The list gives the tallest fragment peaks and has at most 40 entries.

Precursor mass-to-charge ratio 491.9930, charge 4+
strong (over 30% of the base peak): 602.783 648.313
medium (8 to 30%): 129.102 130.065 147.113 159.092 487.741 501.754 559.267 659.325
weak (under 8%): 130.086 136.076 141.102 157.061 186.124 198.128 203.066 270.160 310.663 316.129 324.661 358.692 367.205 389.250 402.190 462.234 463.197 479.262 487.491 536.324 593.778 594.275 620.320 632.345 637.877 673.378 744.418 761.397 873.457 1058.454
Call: K(cam)FEWLSDEEAHFNKK
Confidence in the match: tentative
Next best: (cam)-KFEWLSDEEAHFNKK (tentative)
Localization is not certain.
Source protein: Mitotic chromosome and X-chromosome-associated protein mix-1 (mix-1, Q09591)
Residues: 952-966
Organism: Caenorhabditis elegans
Precursor neutral mass: 1963.943 Da
Annotation under the best match:
ion	m/z
y(1)-H2O	129.102
y(1)-NH3	130.086
y(1)	147.113
imm W	159.092
int. SD	203.066
int. EW	316.129
b(4)++	324.661
y(3)	389.250
y(10)+++	402.190
b(3)	462.234
int. FEW	463.197
parent-H2O++++	487.491
parent-NH3++++	487.741
y(8)++	501.754
y(4)	536.324
y(9)++	559.267
y(10)-H2O++	593.778
y(10)-NH3++	594.275
y(10)++	602.783
a(4)	620.320
b(4)	648.313
y(11)++	659.325
y(5)	673.378
y(6)	744.418
b(5)	761.397
y(7)	873.457

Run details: The specimen is from Caenorhabditis elegans. Digestion enzyme: trypsin. Data were collected on Orbitrap Ascend.